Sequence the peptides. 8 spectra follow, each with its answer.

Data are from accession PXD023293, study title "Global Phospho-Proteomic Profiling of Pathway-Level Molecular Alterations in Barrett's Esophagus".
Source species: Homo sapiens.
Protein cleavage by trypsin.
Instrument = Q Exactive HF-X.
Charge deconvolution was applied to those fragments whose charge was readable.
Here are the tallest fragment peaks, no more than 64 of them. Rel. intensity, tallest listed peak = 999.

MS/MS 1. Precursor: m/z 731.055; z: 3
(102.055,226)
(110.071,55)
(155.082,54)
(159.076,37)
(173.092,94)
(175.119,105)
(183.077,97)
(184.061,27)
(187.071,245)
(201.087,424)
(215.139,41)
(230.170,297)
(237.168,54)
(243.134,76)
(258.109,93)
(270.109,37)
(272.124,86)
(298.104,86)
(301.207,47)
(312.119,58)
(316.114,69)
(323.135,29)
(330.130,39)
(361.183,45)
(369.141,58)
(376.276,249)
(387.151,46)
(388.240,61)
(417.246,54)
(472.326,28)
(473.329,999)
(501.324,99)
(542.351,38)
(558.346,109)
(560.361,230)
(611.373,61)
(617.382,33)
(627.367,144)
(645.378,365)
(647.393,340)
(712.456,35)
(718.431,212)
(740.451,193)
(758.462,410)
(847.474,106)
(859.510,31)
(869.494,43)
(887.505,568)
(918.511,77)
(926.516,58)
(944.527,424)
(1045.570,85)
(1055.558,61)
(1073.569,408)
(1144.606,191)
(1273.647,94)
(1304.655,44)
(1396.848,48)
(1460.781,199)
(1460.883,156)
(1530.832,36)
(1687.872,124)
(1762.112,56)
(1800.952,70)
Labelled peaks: [(376.276, "y1 +K[TMT6plex]"), (473.329, "y2 +P"), (237.168, "y2++"), (560.361, "y3 +S"), (647.393, "y4 +S"), (718.431, "y5 +A"), (847.474, "y6 +E"), (918.511, "y7 +A"), (1304.655, "y11"), (301.207, "b1 +[TMT6plex]-A"), (388.240, "b2 +S"), (501.324, "b3 +L"), (558.346, "b4 +G"), (645.378, "b5 +S"), (758.462, "b6 +L"), (887.505, "b7 +E"), (944.527, "b8 +G"), (1073.569, "b9 +E"), (1144.606, "b10 +A"), (1273.647, "b11 +E"), (542.351, "y3-H2O"), (627.367, "b5-H2O"), (740.451, "b6-H2O"), (869.494, "b7-H2O"), (926.516, "b8-H2O"), (1055.558, "b9-H2O"), (617.382, "a5"), (859.510, "a7"), (1045.570, "a9"), (159.076, "AS internal"), (173.092, "EA-CO internal"), (183.077, "EA-H2O internal"), (187.071, "EG internal"), (201.087, "EA internal"), (215.139, "LE-CO internal"), (243.134, "LE internal"), (258.109, "GEA internal"), (272.124, "AEA internal"), (298.104, "EGE-H2O internal"), (312.119, "EAE-H2O internal"), (316.114, "EGE internal"), (330.130, "EAE internal"), (387.151, "EGEA internal"), (102.055, "imm(E)"), (230.170, "cleaved tag")]
Hits:
1) [TMT6plex]-ASLGSLEGEAEAEASSPK[TMT6plex] (confidence 0.99)

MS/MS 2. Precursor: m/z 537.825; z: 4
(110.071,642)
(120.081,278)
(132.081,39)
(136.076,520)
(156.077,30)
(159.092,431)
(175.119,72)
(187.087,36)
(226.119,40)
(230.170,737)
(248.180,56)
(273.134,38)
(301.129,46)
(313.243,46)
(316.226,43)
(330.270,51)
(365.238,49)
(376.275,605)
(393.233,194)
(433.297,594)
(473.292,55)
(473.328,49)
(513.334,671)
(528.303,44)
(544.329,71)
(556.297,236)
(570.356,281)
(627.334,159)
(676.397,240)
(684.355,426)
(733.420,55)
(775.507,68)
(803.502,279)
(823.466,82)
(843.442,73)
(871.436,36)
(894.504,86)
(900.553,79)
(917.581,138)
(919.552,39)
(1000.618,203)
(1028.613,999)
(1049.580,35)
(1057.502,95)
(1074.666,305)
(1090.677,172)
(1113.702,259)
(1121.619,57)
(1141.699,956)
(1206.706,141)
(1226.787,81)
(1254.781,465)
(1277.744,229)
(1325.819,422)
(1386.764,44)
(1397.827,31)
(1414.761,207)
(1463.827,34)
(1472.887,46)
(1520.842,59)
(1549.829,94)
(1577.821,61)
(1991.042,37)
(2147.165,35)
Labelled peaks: [(376.275, "y1 +K[TMT6plex]"), (513.334, "y2 +H"), (676.397, "y3 +Y"), (823.466, "y4 +F"), (894.504, "y5 +A"), (803.502, "b3 +[TMT6plex]-SK[TMT6plex]E"), (900.553, "b4 +P"), (1028.613, "b5 +Q"), (1141.699, "b6 +L"), (1254.781, "b7 +I"), (1325.819, "b8 +A"), (1472.887, "b9 +F"), (775.507, "a3"), (1000.618, "a5"), (1113.702, "a6"), (1226.787, "a7"), (226.119, "PQ internal"), (273.134, "YH-CO internal"), (301.129, "YH internal"), (110.071, "imm(H)"), (120.081, "imm(F)"), (136.076, "imm(Y)"), (230.170, "cleaved tag")]
Hits:
1) [TMT6plex]-SK[TMT6plex]EPQLIAFYHK[TMT6plex] (confidence 0.99)

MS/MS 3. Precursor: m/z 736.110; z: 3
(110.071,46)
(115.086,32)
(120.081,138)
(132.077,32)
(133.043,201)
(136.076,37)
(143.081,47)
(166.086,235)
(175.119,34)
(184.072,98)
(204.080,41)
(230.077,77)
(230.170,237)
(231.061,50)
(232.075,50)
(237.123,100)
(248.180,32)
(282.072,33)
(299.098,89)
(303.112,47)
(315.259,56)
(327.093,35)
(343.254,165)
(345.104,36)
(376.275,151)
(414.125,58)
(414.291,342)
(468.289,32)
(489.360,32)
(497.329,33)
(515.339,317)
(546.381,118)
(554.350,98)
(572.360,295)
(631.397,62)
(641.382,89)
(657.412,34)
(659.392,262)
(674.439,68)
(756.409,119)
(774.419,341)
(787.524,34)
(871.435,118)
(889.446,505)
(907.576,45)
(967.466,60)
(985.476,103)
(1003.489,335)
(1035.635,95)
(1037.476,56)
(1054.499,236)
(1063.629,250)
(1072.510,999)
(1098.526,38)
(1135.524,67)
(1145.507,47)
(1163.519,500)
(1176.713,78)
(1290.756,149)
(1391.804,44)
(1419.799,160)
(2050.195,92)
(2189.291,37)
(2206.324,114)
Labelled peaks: [(376.275, "y1 +K[TMT6plex]"), (489.360, "y2 +L"), (546.381, "y3 +G"), (674.439, "y4 +Q"), (787.524, "y5 +L"), (468.289, "b5++"), (1063.629, "b6 +Q"), (1176.713, "b7 +L"), (1290.756, "b8 +N"), (1419.799, "b9 +E"), (657.412, "y4-NH3"), (1035.635, "a6"), (1391.804, "a9"), (2206.324, "prec"), (120.081, "imm(F)"), (230.170, "cleaved tag")]
Hits:
1) [TMT6plex]-K[TMT6plex]GGSFQLNELQGLK[TMT6plex] (confidence 0.99)

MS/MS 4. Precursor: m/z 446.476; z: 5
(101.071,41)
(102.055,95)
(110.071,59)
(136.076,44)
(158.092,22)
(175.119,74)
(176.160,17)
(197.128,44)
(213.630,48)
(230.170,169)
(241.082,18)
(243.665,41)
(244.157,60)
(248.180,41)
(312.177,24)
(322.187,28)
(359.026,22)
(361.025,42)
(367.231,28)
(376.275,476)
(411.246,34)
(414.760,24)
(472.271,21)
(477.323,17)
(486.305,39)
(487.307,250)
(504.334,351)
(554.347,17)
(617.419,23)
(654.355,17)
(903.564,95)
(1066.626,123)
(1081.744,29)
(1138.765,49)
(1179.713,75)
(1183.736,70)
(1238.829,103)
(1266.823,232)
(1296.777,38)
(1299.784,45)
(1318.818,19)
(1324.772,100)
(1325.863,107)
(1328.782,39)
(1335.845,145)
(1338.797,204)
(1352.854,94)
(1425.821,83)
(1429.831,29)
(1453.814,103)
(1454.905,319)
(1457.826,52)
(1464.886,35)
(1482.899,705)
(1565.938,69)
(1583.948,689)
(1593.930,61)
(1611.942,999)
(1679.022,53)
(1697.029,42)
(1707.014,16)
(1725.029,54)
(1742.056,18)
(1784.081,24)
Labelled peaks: [(376.275, "y1 +K[TMT6plex]"), (504.334, "y2 +Q"), (617.419, "y3 +I"), (367.231, "b1 +[TMT6plex]-H"), (1081.744, "b3 +K[TMT6plex]K[TMT6plex]"), (1138.765, "b4 +G"), (1266.823, "b5 +Q"), (1482.899, "b7 +SE"), (1611.942, "b8 +E"), (1725.029, "b9 +I"), (487.307, "y2-NH3"), (244.157, "y2-NH3++"), (1335.845, "b6-H2O"), (1464.886, "b7-H2O"), (1593.930, "b8-H2O"), (1707.014, "b9-H2O"), (1238.829, "a5"), (1454.905, "a7"), (1583.948, "a8"), (1697.029, "a9"), (101.071, "imm(Q)"), (102.055, "imm(E)"), (110.071, "imm(H)"), (230.170, "cleaved tag")]
Hits:
1) [TMT6plex]-HK[TMT6plex]K[TMT6plex]GQSEEIQK[TMT6plex] (confidence 0.99)

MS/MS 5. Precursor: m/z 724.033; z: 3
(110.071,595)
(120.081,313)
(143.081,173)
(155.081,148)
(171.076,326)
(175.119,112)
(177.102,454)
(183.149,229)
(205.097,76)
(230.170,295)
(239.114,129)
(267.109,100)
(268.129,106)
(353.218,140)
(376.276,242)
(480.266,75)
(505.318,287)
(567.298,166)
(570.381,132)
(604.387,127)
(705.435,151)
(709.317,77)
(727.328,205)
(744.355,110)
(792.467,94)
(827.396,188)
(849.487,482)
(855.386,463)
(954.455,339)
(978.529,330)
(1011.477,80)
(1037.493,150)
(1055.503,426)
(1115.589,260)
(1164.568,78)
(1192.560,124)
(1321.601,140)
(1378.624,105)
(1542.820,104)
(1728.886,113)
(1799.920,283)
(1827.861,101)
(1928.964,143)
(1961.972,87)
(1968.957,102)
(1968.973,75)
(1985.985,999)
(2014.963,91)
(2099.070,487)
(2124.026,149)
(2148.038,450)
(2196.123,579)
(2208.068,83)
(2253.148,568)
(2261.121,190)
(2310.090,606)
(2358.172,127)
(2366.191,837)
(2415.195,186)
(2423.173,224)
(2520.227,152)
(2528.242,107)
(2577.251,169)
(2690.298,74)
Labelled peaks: [(376.276, "y1 +K[TMT6plex]"), (505.318, "y2 +E"), (604.387, "y3 +V"), (705.435, "y4 +T"), (353.218, "y4++"), (792.467, "y5 +S"), (849.487, "y6 +G"), (978.529, "y7 +E"), (1115.589, "y8 +H"), (480.266, "b2 +[TMT6plex]-SY"), (567.298, "b3 +S"), (727.328, "b4 +C[Carbamidomethyl]"), (855.386, "b5 +Q"), (954.455, "b6 +V"), (1055.503, "b7 +T"), (1192.560, "b8 +H"), (1321.601, "b9 +E"), (1378.624, "b10 +G"), (709.317, "b4-H2O"), (1037.493, "b7-H2O"), (827.396, "a5"), (1164.568, "a8"), (110.071, "imm(H)"), (230.170, "cleaved tag")]
Hits:
1) [TMT6plex]-SYSC[Carbamidomethyl]QVTHEGSTVEK[TMT6plex] (confidence 0.99)

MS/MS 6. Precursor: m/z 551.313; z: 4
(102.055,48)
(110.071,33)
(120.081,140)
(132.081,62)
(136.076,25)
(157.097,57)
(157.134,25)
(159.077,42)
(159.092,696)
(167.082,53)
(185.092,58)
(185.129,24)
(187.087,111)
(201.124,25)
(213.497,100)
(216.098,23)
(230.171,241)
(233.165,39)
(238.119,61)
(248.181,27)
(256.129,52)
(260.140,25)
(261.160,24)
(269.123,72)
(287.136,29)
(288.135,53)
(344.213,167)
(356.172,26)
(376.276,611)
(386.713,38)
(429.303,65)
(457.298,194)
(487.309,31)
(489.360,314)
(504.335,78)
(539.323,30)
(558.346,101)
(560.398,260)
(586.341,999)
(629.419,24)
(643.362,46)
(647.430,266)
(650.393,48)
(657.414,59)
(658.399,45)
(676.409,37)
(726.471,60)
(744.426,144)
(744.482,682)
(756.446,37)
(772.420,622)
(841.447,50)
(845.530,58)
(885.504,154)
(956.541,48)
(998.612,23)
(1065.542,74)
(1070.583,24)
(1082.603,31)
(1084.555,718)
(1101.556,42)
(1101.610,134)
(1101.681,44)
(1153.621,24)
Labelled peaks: [(376.276, "y1 +K[TMT6plex]"), (489.360, "y2 +L"), (560.398, "y3 +A"), (647.430, "y4 +S"), (744.482, "y5 +P"), (845.530, "y6 +T"), (344.213, "b1 +[TMT6plex]-N"), (457.298, "b2 +L"), (586.341, "b3 +E"), (772.420, "b4 +W"), (885.504, "b5 +I"), (956.541, "b6 +A"), (1070.583, "b8 +GG"), (629.419, "y4-H2O"), (726.471, "y5-H2O"), (1153.621, "b9-H2O"), (429.303, "a2"), (558.346, "a3"), (744.426, "a4"), (157.097, "PS-CO internal"), (157.134, "IA-CO internal"), (159.077, "GT internal"), (167.082, "PS-H2O internal"), (185.092, "PS internal"), (185.129, "IA internal"), (216.098, "GGT internal"), (238.119, "PSA-H2O internal"), (256.129, "PSA internal"), (260.140, "TW-CO internal"), (287.136, "AGGT internal"), (288.135, "TW internal"), (102.055, "imm(E)"), (159.092, "imm(W)"), (230.171, "cleaved tag")]
Hits:
1) [TMT6plex]-NLEWIAGGTWTPSALK[TMT6plex] (confidence 0.99)

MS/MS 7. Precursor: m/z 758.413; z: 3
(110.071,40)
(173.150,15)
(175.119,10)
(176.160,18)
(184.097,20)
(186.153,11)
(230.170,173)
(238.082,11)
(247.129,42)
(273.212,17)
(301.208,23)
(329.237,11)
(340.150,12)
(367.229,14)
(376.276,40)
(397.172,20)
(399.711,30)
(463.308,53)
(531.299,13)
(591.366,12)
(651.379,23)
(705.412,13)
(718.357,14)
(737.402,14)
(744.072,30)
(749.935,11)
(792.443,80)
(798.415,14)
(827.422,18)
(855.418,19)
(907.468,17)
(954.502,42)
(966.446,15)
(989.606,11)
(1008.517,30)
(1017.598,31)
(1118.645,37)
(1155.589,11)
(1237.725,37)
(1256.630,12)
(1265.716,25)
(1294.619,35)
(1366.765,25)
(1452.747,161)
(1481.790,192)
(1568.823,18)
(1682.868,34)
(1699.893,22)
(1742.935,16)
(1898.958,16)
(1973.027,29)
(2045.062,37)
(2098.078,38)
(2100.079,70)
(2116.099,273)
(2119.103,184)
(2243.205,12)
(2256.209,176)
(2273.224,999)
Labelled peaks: [(376.276, "y1 +K[TMT6plex]"), (463.308, "y2 +S"), (591.366, "y3 +Q"), (705.412, "y4 +N"), (792.443, "y5 +S"), (907.468, "y6 +D"), (1008.517, "y7 +T"), (1155.589, "y8 +F"), (1256.630, "y9 +T"), (1742.935, "y11 +K[TMT6plex]E"), (1973.027, "y13 +TE"), (301.208, "b1 +[TMT6plex]-A"), (531.299, "b3 +TE"), (1017.598, "b5 +K[TMT6plex]E"), (1118.645, "b6 +T"), (1265.716, "b7 +F"), (1366.765, "b8 +T"), (1481.790, "b9 +D"), (1568.823, "b10 +S"), (1682.868, "b11 +N"), (273.212, "a1"), (989.606, "a5"), (1237.725, "a7"), (2273.224, "prec"), (230.170, "cleaved tag")]
Hits:
1) [TMT6plex]-ATEK[TMT6plex]ETFTDSNQSK[TMT6plex] (confidence 0.99)

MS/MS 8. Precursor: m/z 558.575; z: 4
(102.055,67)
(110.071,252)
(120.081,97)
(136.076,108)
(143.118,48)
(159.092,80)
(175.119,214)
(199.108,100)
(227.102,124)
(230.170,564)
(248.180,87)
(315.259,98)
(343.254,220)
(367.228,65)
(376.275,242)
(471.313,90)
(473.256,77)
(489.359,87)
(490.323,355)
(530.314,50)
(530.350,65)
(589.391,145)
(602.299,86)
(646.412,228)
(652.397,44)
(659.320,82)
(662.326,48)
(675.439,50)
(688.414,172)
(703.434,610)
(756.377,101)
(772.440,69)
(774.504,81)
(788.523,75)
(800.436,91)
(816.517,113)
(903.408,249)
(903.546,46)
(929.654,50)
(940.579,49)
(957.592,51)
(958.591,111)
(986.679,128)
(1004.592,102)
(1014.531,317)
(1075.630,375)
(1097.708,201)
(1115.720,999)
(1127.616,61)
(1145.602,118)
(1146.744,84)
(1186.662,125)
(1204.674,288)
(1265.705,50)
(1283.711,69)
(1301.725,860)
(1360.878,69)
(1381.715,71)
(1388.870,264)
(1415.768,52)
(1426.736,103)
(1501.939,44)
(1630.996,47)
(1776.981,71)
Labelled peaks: [(175.119, "y1 +R"), (774.504, "y4 +EK[TMT6plex]I"), (903.546, "y5 +E"), (1004.592, "y6 +T"), (1075.630, "y7 +A"), (1204.674, "y8 +E"), (1301.725, "y9 +P"), (1415.768, "y10 +N"), (343.254, "b1 +[TMT6plex]-I"), (490.323, "b2 +F"), (589.391, "b3 +V"), (646.412, "b4 +G"), (703.434, "b5 +G"), (816.517, "b6 +L"), (1186.662, "y8-H2O"), (1283.711, "y9-H2O"), (315.259, "a1"), (675.439, "a5"), (788.523, "a6"), (199.108, "PE-CO internal"), (227.102, "PE internal"), (102.055, "imm(E)"), (120.081, "imm(F)"), (230.170, "cleaved tag")]
Hits:
1) [TMT6plex]-IFVGGLNPEATEEK[TMT6plex]IR (confidence 0.99)